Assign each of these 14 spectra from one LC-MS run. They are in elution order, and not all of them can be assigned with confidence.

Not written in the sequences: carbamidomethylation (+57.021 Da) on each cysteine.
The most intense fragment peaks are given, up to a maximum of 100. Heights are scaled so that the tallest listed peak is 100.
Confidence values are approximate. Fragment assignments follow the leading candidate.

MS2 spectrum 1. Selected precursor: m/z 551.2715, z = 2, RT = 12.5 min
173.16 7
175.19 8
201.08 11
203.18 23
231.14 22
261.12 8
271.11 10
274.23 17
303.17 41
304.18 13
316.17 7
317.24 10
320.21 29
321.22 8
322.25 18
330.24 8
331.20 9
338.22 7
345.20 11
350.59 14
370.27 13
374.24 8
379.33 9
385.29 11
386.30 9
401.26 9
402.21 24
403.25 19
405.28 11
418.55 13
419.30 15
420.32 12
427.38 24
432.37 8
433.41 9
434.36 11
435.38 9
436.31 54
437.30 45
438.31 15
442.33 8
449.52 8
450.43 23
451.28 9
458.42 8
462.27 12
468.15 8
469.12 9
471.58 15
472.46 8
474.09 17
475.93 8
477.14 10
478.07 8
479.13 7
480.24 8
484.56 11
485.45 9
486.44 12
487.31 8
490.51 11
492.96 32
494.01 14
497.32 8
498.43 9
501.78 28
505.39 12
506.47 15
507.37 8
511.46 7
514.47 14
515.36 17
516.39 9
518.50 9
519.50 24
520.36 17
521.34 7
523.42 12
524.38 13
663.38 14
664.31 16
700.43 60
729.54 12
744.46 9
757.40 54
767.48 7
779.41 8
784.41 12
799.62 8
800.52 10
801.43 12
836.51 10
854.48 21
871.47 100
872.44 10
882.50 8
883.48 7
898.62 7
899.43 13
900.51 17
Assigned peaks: {"175.19": "y1 +R", "274.23": "y2 +V", "403.25": "y3 +E", "700.43": "y6 +PQ[Deamidated]A", "757.40": "y7 +G", "871.47": "y8 +N", "436.31": "y8++", "231.14": "b2 +VM", "345.20": "b3 +N", "402.21": "b4 +G", "492.96": "y9-H2O++", "203.18": "a2", "317.24": "a3", "374.24": "a4", "385.29": "y3-H2O or b4-NH3", "872.44": "y8 iso1"}
Peptide candidates:
#1 VMNGPQ[Deamidated]AEVR - high, 95%
Modifications: deamidation on Q6
Theoretical neutral mass: 1100.5284 Da
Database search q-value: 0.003
Measured neutral mass: 1100.528 Da

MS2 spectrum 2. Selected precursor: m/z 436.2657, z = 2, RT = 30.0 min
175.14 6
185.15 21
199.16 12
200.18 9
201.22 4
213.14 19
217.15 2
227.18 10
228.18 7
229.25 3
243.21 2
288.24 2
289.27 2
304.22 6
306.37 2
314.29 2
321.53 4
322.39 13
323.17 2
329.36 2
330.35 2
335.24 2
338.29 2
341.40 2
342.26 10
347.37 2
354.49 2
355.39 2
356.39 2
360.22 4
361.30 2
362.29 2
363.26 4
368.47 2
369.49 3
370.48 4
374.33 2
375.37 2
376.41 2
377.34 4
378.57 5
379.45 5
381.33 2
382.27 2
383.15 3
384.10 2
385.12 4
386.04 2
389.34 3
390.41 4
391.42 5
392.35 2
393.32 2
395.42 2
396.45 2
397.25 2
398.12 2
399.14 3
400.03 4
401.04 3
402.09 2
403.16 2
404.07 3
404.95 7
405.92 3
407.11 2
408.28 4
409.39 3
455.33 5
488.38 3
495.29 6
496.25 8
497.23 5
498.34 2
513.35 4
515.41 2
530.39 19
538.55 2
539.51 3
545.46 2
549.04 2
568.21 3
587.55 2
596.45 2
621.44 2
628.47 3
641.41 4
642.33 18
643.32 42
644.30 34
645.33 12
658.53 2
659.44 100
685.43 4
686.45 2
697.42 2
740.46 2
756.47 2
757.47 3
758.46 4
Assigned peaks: {"175.14": "y1 +R", "304.22": "y2 +E", "530.39": "y4 +II", "659.44": "y5 +E", "758.46": "y6 +V", "213.14": "b2 +LV", "342.26": "b3 +E", "455.33": "b4 +I", "513.35": "y4-NH3", "641.41": "y5-H2O", "642.33": "y5-NH3", "185.15": "a2"}
Peptide candidates:
#1 LVEIIER - moderate, 75%
Measured neutral mass: 870.517 Da

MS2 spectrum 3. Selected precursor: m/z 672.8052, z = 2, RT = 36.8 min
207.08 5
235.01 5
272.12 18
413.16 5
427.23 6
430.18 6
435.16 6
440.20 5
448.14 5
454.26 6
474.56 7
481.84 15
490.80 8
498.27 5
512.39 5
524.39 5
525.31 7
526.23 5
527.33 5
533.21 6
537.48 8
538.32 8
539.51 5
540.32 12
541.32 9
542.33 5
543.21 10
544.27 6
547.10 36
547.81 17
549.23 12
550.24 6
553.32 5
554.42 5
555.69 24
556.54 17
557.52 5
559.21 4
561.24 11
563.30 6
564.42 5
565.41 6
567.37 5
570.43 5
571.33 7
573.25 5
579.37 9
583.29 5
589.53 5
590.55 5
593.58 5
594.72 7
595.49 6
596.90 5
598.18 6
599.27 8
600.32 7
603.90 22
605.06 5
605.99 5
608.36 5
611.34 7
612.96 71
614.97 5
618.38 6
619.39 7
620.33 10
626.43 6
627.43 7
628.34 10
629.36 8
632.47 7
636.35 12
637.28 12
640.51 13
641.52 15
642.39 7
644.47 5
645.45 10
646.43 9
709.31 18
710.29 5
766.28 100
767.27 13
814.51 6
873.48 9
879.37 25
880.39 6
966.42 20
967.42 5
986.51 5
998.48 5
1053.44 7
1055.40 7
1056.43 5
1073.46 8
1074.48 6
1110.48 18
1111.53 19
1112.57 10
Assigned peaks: {"272.12": "y2 +PR", "435.16": "y3 +Y", "549.23": "y4 +N", "709.31": "y5 +C", "766.28": "y6 +G", "879.37": "y7 +L", "966.42": "y8 +S", "1053.44": "y9 +S", "1110.48": "y10 +G", "555.69": "y10++", "235.01": "b2 +SF", "579.37": "b6", "636.35": "b7 +G", "1073.46": "b10 +CNY", "448.14": "b5-H2O", "561.24": "b6-H2O", "1055.40": "b10-H2O", "207.08": "a2", "550.24": "y4 iso1", "710.29": "y5 iso1", "767.27": "y6 iso1", "880.39": "y7 iso1", "967.42": "y8 iso1", "1074.48": "b10 iso1"}
Peptide candidates:
#1 SFGSSLGCNYPR - very high, 99%
Modifications: only the fixed ones
Theoretical neutral mass: 1343.5928 Da
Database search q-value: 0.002
Measured neutral mass: 1343.596 Da

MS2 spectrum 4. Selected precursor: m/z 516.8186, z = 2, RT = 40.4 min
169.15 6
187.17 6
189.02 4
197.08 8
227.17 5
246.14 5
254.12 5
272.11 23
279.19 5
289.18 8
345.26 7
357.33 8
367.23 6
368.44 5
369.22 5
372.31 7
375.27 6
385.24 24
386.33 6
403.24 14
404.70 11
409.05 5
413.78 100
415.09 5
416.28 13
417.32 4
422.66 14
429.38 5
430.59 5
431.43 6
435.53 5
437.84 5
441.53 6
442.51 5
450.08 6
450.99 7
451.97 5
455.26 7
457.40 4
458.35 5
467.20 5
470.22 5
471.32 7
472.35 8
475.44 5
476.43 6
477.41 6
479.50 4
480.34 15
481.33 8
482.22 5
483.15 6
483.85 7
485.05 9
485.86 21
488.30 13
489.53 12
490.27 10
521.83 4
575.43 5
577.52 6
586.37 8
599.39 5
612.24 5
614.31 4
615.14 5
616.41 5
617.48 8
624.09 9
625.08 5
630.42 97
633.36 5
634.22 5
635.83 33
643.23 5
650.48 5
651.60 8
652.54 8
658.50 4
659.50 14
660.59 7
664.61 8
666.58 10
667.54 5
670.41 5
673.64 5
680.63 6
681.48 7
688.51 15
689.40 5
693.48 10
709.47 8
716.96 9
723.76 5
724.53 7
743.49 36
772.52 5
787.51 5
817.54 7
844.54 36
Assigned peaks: {"246.14": "y2 +VK", "345.26": "y3 +V", "416.28": "y4 +A", "630.42": "y6 +LT", "743.49": "y7 +I", "844.54": "y8 +T", "189.02": "b2 +ST", "403.24": "b4 +TI", "688.51": "b7 +LTA", "787.51": "b8 +V", "413.78": "y8-H2O++", "272.11": "b3-H2O", "385.24": "b4-H2O", "599.39": "b6-H2O", "670.41": "b7-H2O", "488.30": "a5", "386.33": "b4-H2O iso1", "417.32": "y4 iso1", "689.40": "b7 iso1"}
Peptide candidates:
#1 STTILTAVVK - very high, 99%
Modifications: none
Theoretical neutral mass: 1031.6227 Da
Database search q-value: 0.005
Measured neutral mass: 1031.623 Da

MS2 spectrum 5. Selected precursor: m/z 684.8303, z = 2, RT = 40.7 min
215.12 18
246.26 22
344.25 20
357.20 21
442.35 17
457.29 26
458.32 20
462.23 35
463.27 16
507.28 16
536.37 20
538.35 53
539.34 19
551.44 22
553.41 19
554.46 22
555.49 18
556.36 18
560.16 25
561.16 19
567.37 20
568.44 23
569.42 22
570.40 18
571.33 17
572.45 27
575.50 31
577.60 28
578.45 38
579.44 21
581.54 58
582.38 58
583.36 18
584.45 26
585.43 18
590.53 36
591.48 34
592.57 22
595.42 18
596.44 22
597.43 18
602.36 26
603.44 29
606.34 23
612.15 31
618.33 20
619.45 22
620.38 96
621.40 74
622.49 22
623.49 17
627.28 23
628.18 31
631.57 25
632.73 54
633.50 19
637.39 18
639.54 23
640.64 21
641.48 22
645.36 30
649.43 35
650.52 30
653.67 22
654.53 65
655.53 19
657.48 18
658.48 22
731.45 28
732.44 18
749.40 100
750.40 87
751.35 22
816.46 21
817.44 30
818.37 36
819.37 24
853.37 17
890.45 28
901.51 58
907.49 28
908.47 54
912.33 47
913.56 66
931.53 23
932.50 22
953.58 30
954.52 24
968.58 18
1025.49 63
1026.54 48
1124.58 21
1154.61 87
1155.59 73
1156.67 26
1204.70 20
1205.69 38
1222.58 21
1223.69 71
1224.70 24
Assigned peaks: {"246.26": "y2 +VQ", "462.23": "y4 +SE", "749.40": "y7 +EGT", "912.33": "y8 +Y", "1025.49": "y9 +I", "1154.61": "y10 +E", "215.12": "b2 +IT", "344.25": "b3 +E", "457.29": "b4 +I", "907.49": "b8", "1222.58": "b11 +SEV", "357.20": "y3-H2O", "731.45": "b6-H2O", "1204.70": "b11-H2O", "602.36": "b5-H2O or y6-H2O", "620.38": "b5 or y6", "1026.54": "y9 iso1", "1155.59": "y10 iso1"}
Peptide candidates:
#1 ITEIYEGTSEVQ - very high, 99%
Modifications: none
Theoretical neutral mass: 1367.6456 Da
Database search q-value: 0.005
Measured neutral mass: 1367.646 Da

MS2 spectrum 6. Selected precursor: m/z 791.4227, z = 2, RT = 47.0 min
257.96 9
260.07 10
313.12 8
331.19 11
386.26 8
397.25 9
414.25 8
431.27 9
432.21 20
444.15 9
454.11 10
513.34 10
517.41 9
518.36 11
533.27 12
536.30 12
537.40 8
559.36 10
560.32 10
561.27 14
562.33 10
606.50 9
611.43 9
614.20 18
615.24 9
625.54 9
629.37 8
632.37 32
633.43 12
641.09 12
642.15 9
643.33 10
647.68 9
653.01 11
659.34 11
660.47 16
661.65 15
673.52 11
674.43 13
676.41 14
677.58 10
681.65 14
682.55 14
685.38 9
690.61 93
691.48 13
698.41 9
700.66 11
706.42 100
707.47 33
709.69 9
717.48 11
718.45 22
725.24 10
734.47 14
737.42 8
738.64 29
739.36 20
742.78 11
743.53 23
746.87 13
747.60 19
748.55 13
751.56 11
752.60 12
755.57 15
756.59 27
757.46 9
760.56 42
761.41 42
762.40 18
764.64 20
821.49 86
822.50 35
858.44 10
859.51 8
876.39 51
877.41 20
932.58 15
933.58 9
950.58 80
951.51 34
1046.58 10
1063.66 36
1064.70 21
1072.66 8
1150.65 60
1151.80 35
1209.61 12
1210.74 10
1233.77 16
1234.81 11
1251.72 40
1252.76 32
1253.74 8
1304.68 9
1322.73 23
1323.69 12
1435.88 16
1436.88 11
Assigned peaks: {"536.30": "y4", "706.42": "y6 +GL", "821.49": "y7 +N[Deamidated]", "950.58": "y8 +E", "1063.66": "y9 +L", "1150.65": "y10 +S", "1251.72": "y11 +T", "690.61": "y12++ +K", "331.19": "b3 +SDK", "432.21": "b4 +T", "632.37": "b6 +SL", "761.41": "b7 +E", "876.39": "b8 +N[Deamidated]", "1046.58": "b10 +GL", "1209.61": "b11 +Y", "1322.73": "b12 +I", "518.36": "y4-H2O", "932.58": "y8-H2O", "313.12": "b3-H2O", "414.25": "b4-H2O", "858.44": "b8-H2O", "1304.68": "b12-H2O", "633.43": "b6 iso1", "707.47": "y6 iso1", "762.40": "b7 iso1", "822.50": "y7 iso1", "877.41": "b8 iso1", "933.58": "y8-H2O iso1", "951.51": "y8 iso1", "1064.70": "y9 iso1", "1151.80": "y10 iso1", "1210.74": "b11 iso1", "1252.76": "y11 iso1", "1323.69": "b12 iso1"}
Peptide candidates:
#1 SDKTSLEN[Deamidated]GLYIIK - very high, 99%
Modifications: deamidation on N8
Theoretical neutral mass: 1580.8298 Da
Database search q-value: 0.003
Measured neutral mass: 1580.831 Da

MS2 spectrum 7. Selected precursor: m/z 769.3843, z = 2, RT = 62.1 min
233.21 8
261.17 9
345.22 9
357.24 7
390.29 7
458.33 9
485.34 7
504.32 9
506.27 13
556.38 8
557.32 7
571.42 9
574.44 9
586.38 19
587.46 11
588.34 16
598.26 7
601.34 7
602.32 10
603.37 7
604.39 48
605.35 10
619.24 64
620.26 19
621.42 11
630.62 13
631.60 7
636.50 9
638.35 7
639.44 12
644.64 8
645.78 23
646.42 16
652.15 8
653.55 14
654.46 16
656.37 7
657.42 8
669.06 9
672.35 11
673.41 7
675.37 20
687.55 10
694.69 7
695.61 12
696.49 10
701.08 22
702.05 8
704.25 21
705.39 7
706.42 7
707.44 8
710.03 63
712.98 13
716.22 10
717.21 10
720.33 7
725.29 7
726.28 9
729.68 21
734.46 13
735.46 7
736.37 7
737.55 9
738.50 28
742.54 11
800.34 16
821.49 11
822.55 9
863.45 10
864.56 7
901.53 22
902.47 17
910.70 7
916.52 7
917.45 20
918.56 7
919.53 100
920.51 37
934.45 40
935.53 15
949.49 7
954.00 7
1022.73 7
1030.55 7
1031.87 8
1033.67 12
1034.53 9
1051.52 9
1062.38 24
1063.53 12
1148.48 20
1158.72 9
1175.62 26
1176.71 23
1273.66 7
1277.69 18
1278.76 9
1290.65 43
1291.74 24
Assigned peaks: {"604.39": "y5", "675.37": "y6 +A", "919.53": "y8 +PF", "1034.53": "y9 +D", "1148.48": "y10 +N", "1277.69": "y11 +E", "639.44": "y11++", "712.98": "y12++ +F", "261.17": "b2 +IF", "390.29": "b3 +E", "504.32": "b4 +N", "619.24": "b5 +D", "716.22": "b6 +P", "863.45": "b7 +F", "934.45": "b8 +A", "1175.62": "b10 +KL", "1290.65": "b11 +D", "710.03": "b12++ +Q", "586.38": "y5-H2O", "657.42": "y6-H2O", "901.53": "y8-H2O", "601.34": "b5-H2O", "602.32": "b5-NH3", "916.52": "b8-H2O", "917.45": "b8-NH3", "1273.66": "b11-NH3", "233.21": "a2", "605.35": "y5 iso1", "620.26": "b5 iso1", "864.56": "b7 iso1", "918.56": "b8-NH3 iso1", "920.51": "y8 iso1", "935.53": "b8 iso1", "1176.71": "b10 iso1", "1278.76": "y11 iso1", "1291.74": "b11 iso1"}
Peptide candidates:
#1 IFENDPFAKLDQT - very high, 99%
Modifications: none
Theoretical neutral mass: 1536.7460 Da
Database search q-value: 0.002
Measured neutral mass: 1536.754 Da

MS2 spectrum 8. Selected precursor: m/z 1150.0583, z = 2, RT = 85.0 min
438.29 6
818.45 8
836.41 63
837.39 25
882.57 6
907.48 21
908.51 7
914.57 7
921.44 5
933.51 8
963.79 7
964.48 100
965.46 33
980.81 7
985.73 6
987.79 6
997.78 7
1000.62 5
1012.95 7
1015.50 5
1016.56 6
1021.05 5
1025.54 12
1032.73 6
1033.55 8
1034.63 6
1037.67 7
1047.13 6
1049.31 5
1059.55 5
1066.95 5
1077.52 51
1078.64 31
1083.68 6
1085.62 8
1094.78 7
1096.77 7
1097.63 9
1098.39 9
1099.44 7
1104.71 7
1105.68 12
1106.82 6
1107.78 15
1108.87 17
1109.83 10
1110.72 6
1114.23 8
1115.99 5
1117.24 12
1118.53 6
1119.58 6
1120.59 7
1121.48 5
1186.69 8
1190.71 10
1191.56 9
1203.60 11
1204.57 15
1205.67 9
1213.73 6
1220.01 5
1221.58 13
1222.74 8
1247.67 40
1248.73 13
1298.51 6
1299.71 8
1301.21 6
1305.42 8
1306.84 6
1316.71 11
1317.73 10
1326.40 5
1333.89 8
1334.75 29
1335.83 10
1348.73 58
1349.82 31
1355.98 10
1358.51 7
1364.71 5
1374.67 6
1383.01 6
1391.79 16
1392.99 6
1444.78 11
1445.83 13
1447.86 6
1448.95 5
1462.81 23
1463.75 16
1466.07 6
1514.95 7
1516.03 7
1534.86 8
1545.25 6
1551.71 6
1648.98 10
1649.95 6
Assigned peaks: {"438.29": "y4", "836.41": "y7 +PWD", "907.48": "y8 +A", "964.48": "y9 +G", "1077.52": "y10 +I", "1190.71": "y11 +L", "1247.67": "y12 +G", "1348.73": "y13 +T", "1447.86": "y14 +V", "1534.86": "y15 +S", "1648.98": "y16 +N", "1221.58": "b11", "1334.75": "b12 +I", "1391.79": "b13 +G", "1462.81": "b14 +A", "818.45": "y7-H2O", "1059.55": "y10-H2O", "933.51": "b8-NH3", "1033.55": "b9-H2O", "1203.60": "b11-H2O", "1204.57": "b11-NH3", "1316.71": "b12-H2O", "1374.67": "b13-NH3", "1444.78": "b14-H2O", "837.39": "y7 iso1", "908.51": "y8 iso1", "965.46": "y9 iso1", "1034.63": "b9-H2O iso1", "1078.64": "y10 iso1", "1191.56": "y11 iso1", "1205.67": "b11-NH3 iso1", "1222.74": "b11 iso1", "1248.73": "y12 iso1", "1317.73": "b12-H2O iso1", "1335.83": "b12 iso1", "1349.82": "y13 iso1", "1448.95": "y14 iso1", "1463.75": "b14 iso1", "1649.95": "y16 iso1"}
Peptide candidates:
#1 EYDELNSVTGLIGAPWDAGYK isolated at M+1 - high, 90%
Modifications: none
Theoretical neutral mass: 2297.0852 Da
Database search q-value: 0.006
Measured neutral mass: 2298.102 Da (M+1 peak)

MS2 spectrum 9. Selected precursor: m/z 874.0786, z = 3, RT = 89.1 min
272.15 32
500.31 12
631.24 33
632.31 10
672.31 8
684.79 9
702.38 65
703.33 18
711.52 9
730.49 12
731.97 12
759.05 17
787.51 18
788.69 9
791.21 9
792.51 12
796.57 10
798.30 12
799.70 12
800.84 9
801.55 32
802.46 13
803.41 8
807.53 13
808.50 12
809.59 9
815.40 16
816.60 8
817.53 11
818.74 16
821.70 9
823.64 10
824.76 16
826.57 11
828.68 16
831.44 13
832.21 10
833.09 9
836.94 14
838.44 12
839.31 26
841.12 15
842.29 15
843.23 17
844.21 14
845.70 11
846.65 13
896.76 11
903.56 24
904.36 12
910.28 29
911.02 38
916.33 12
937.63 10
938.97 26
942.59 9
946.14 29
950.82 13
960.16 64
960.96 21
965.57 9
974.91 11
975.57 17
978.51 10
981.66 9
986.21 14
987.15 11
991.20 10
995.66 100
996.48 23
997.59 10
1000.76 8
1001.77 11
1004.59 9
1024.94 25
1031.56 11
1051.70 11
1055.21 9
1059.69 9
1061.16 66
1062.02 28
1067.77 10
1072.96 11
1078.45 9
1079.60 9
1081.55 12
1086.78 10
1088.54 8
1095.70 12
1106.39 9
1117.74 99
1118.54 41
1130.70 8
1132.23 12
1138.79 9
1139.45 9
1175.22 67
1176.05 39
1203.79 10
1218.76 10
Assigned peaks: {"272.15": "y2 +PR", "500.31": "y4 +ID", "702.38": "y6 +AM", "801.55": "y7 +V", "1001.77": "y9 +EA", "1130.70": "y10 +E", "842.29": "y15++", "974.91": "y17++ +DE[Cation:Na]", "1138.79": "y20++ +DLV", "1218.76": "y21++ +C", "787.51": "b7", "960.16": "b17++", "1061.16": "b19++ +AM", "1117.74": "b20++ +I", "1175.22": "b21++ +D", "631.24": "y5 or b11++", "995.66": "b18++ or b9", "703.33": "y6 iso1", "788.69": "b7 iso1", "802.46": "y7 iso1"}
Peptide candidates:
#1 IACDLVDEGHKTEEEAVAMIDPR plus a sodium ion in place of a proton (+21.982 Da), site not determined - high, 90%
Measured neutral mass: 2619.214 Da

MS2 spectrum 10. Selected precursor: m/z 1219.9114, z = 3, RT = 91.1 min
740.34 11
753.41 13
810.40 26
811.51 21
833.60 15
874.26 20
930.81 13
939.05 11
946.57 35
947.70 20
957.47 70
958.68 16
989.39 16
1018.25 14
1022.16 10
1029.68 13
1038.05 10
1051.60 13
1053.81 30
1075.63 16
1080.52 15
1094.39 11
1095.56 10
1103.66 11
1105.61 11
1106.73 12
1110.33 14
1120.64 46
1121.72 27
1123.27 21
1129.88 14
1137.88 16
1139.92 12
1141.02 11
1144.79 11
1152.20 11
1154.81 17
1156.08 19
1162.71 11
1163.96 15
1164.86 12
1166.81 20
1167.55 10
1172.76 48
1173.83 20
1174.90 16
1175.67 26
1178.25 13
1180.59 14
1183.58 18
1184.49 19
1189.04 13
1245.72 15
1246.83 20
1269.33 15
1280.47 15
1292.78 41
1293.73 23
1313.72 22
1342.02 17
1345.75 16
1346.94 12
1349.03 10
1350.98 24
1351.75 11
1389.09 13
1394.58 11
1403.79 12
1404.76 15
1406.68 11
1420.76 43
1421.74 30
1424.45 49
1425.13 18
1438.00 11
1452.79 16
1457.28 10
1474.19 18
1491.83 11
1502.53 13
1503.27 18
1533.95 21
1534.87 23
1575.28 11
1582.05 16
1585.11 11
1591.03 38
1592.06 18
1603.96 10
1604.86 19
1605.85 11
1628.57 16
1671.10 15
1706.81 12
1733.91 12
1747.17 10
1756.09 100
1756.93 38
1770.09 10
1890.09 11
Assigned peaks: {"753.41": "y6", "810.40": "y7 +G", "957.47": "y8 +F", "1120.64": "y9 +Y", "930.81": "y16++", "1172.76": "y21++", "1280.47": "y23++ +SK", "1394.58": "y25++ +DI", "1474.19": "y26++ +C", "1313.72": "b12", "1269.33": "b24++", "1350.98": "b25++ +Y", "1424.45": "b26++ +F", "1452.79": "b27++ +G", "1591.03": "b29++ +YL", "1671.10": "b30++ +C", "1756.09": "b32++ +AV", "1080.52": "y19++ or b10-H2O", "1121.72": "y9 iso1"}
Peptide candidates:
#1 EMAASYGCDISKP[Oxidation]ASNVQEAIQAVYFGYLCAVK isolated at M+1 - low, 50%
Measured neutral mass: 3656.712 Da (M+1 peak)

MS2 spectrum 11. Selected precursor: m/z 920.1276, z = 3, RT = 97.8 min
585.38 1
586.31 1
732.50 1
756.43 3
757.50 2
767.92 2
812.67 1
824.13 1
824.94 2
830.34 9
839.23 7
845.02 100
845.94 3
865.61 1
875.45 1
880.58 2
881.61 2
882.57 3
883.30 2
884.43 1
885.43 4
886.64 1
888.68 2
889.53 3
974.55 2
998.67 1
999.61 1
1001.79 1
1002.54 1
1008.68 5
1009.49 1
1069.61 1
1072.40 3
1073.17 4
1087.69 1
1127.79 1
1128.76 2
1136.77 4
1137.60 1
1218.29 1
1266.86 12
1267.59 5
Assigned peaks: {"756.43": "y7", "885.43": "y8 +E", "1008.68": "y18++", "1072.40": "y19++ +Q", "1136.77": "y20++ +Q", "1266.86": "y22++ +PY", "845.02": "b14++", "1267.59": "b11-NH3", "757.50": "y7 iso1"}
Peptide candidates:
#1 ILPYQQGDFEALYEALEGNPVTIR with a sodium ion in place of a proton (+21.982 Da); the site is not settled - low, 40%
Measured neutral mass: 2757.361 Da

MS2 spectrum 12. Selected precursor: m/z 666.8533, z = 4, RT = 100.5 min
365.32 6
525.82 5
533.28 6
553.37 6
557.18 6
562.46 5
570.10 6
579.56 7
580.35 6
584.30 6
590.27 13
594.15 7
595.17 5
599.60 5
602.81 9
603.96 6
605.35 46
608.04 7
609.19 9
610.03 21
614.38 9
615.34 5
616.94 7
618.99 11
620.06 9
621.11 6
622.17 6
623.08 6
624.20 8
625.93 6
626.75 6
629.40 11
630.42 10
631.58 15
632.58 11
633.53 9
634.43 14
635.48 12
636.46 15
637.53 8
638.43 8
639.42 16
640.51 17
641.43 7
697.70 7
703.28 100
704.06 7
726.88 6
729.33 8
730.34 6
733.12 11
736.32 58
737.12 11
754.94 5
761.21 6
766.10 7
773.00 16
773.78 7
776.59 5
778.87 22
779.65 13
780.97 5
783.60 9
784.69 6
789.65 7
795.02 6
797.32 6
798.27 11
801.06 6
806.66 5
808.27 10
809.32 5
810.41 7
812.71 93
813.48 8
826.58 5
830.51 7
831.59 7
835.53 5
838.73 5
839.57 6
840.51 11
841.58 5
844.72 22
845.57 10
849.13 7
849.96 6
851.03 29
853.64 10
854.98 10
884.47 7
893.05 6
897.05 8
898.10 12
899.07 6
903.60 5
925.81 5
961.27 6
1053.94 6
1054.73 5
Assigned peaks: {"533.28": "y4", "729.33": "y6 +PV", "618.99": "y10++", "733.12": "y12++ +EV", "703.28": "y17+++", "736.32": "y18+++ +V", "808.27": "y20+++ +SE", "851.03": "y21+++ +Q", "614.38": "y5-H2O"}
Peptide candidates:
#1 LQSEVWDVLEEVIKEHPVMLNR isolated at M+1 - very high, 99%
Modifications: none
Theoretical neutral mass: 2662.3789 Da
Measured neutral mass: 2663.384 Da (M+1 peak)

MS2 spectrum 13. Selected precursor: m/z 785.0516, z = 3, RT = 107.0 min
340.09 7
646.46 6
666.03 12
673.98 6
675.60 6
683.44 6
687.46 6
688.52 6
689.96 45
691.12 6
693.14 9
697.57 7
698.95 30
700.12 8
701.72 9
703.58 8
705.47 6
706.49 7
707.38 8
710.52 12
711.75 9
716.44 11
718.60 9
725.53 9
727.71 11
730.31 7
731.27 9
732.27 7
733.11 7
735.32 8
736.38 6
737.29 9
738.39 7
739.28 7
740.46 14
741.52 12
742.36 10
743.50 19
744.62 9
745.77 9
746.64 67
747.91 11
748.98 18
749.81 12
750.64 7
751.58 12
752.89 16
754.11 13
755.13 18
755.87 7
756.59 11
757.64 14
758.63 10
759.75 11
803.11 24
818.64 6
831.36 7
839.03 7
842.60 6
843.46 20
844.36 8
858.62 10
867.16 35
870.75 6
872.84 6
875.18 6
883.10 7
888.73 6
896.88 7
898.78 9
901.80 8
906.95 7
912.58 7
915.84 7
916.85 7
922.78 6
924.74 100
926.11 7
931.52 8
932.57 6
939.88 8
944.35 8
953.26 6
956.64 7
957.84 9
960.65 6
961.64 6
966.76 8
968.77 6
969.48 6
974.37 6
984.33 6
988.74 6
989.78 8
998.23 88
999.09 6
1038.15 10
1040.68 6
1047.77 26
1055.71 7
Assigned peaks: {"689.96": "y11++", "746.64": "y12++ +L", "803.11": "y13++ +I", "867.16": "y14++ +Q", "924.74": "y15++ +D", "998.23": "y16++ +F", "1047.77": "y17++ +V", "698.95": "y17+++", "974.37": "b8", "727.71": "b12++", "731.27": "b6-NH3", "843.46": "b7-H2O", "844.36": "b7-H2O iso1"}
Peptide candidates:
#1 EEVFDQILSDYDKALEYFK isolated at M+1 - very high, 99%
Modifications: none
Theoretical neutral mass: 2351.1209 Da
Measured neutral mass: 2352.133 Da (M+1 peak)

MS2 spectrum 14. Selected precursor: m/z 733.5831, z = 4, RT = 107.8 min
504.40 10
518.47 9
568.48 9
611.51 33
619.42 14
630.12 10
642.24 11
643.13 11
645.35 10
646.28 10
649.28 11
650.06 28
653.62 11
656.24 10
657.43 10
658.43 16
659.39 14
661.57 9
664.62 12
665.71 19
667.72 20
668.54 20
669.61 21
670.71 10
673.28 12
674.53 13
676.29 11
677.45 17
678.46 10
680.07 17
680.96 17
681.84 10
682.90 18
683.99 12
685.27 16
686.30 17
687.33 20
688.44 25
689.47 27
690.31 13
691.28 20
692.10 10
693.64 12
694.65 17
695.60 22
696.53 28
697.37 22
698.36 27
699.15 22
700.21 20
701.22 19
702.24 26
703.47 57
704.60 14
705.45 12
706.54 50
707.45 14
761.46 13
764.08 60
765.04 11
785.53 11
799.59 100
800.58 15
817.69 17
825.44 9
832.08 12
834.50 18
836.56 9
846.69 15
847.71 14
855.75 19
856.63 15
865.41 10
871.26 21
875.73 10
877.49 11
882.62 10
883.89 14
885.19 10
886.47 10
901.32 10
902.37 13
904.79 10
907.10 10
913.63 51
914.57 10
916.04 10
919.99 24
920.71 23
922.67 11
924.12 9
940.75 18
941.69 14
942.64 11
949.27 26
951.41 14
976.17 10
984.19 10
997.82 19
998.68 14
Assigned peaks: {"761.46": "y7", "706.54": "y12++", "764.08": "y13++ +D", "799.59": "y14++ +A", "913.63": "y16++ +DL", "611.51": "b11++", "703.47": "b13++ +LA"}
Peptide candidates:
#1 N[Deamidated]GEEFSKELADLADLYVCDAFGSSHR - moderate, 70%
Measured neutral mass: 2930.303 Da

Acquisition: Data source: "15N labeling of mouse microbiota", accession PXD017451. The study follows the in vivo turnover of gut microbiota proteins in mice by feeding a 15N-labelled diet and collecting stool over 10 time points. Heavy-labelled samples were mixed 1:1 with an unlabelled day 0 reference and analysed by metaproteomics with protein stable isotope probing. Recorded for this sample: organism: Mus musculus gut microbiota; material: stool; treatment: 15N-labelled diet; mixture: labelled sample plus unlabelled day 0 reference. Digestion was done with trypsin. Instrument: LTQ Orbitrap Elite, CID. Expect fragment mass errors of up to 0.5 m/z.